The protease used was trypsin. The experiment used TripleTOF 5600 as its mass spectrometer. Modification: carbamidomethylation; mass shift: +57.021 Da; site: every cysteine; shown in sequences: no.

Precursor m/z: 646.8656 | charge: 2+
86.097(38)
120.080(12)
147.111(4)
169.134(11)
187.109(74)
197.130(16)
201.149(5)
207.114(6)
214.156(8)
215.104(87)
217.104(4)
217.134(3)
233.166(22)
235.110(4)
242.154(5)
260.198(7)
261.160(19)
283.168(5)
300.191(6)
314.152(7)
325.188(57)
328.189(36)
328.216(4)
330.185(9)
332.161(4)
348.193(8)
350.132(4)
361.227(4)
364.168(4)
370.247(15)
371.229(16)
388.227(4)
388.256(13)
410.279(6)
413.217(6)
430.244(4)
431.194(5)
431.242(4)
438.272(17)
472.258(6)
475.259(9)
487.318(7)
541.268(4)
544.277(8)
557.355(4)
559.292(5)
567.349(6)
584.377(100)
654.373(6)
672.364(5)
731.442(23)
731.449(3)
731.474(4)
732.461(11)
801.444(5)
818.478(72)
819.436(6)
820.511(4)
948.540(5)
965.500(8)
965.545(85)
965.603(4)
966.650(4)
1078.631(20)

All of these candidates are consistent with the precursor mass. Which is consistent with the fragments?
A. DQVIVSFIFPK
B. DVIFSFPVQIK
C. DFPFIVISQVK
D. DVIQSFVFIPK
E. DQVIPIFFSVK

B. Counting the matched b and y ions gives 1 for A, 12 for B, 1 for C, 5 for D and 1 for E.

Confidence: 0.99
Annotated peaks: 86.097 Imm-L/I, 120.080 Imm-F, 147.111 y1, 169.134 int(PV-CO), 187.109 a2, 197.130 int(PV), 207.114 int(FS-CO), 215.104 b2, 233.166 int(IF-CO), 235.110 int(FS), 260.198 y2, 261.160 int(IF), 300.191 a3, 314.152 int(SFP-H2O), 325.188 int(PVQ), 328.189 b3, 330.185 int(IFS-H2O), 332.161 int(SFP), 348.193 int(IFS), 370.247 y3-H2O, 371.229 y3-NH3, 388.256 y3, 438.272 int(PVQI), 472.258 int(FPVQ), 475.259 b4, 487.318 y4, 544.277 b5-H2O, 567.349 y5-NH3, 584.377 y5, 731.442 y6, 801.444 y7-NH3, 818.478 y7, 965.545 y8, 1078.631 y9